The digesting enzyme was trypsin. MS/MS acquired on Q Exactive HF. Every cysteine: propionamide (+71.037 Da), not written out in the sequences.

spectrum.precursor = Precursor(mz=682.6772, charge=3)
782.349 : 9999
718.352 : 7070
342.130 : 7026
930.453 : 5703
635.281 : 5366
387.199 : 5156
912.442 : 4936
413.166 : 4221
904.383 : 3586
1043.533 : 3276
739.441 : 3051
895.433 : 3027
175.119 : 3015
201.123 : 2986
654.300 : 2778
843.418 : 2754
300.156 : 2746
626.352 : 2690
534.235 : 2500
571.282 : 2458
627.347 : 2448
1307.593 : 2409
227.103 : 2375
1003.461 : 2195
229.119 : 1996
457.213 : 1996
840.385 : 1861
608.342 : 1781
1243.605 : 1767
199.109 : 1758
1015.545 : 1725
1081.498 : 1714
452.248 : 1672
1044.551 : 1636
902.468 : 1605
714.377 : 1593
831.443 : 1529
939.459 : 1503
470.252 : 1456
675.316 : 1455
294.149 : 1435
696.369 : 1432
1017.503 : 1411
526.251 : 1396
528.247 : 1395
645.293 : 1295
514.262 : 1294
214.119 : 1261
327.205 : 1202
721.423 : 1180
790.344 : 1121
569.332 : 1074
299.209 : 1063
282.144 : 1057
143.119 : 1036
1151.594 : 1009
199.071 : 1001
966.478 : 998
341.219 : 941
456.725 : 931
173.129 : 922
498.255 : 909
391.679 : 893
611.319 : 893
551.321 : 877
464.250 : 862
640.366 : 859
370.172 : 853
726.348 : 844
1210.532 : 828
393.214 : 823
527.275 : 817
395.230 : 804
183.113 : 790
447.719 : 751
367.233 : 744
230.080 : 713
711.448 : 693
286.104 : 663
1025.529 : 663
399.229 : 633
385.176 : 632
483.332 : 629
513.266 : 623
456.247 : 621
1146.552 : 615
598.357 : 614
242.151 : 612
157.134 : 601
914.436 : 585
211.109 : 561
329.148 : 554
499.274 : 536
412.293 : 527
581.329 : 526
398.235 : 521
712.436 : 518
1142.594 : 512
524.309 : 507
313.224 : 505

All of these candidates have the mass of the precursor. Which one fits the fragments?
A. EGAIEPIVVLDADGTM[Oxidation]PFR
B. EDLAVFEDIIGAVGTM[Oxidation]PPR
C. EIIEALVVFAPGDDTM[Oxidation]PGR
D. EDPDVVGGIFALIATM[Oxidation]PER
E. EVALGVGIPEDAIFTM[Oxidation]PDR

The answer is E. b and y ion matches: 1 for A, 2 for B, 2 for C, 3 for D and 18 for E.

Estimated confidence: 99%
Explained peaks:
- y1, 175.119
- a2, 201.123
- b2-H2O, 211.109
- int GVG, 214.119
- b2, 229.119
- int ALG, 242.151
- b3-H2O, 282.144
- b3, 300.156
- int LGVG, 327.205
- int VALG, 341.219
- int PED, 342.130
- int VGIP, 367.233
- y3-NH3, 370.172
- y3, 387.199
- y6++, 391.679
- b4-H2O, 395.230
- int PEDA, 413.166
- b5-H2O, 452.248
- int PEDAI, 526.251
- y4, 534.235
- b6-H2O, 551.321
- b6, 569.332
- y5-CH4SO, 571.282
- a7, 598.357
- b7-H2O, 608.342
- b7, 626.352
- y5, 635.281
- y11-H2O++, 645.293
- y11++, 654.300
- y6-CH4SO, 718.352
- b8-H2O, 721.423
- b8, 739.441
- y6, 782.349
- y7, 895.433
- y8-CH4SO, 902.468
- y8, 966.478
- y9-CH4SO, 1017.503
- y9, 1081.498
- b12, 1151.594
- y10, 1210.532
- y11, 1307.593
Probable co-eluting peptide: RLEDLSESIVNDFAYM[Oxidation]K (3+), giving y2 294.149, y3 457.213, b4 514.262, y4 528.247, b5 627.347, y5 675.316, b6 714.377, y6 790.344, b7 843.418, y7 904.383, b8 930.453, y8 1003.461, b9 1043.533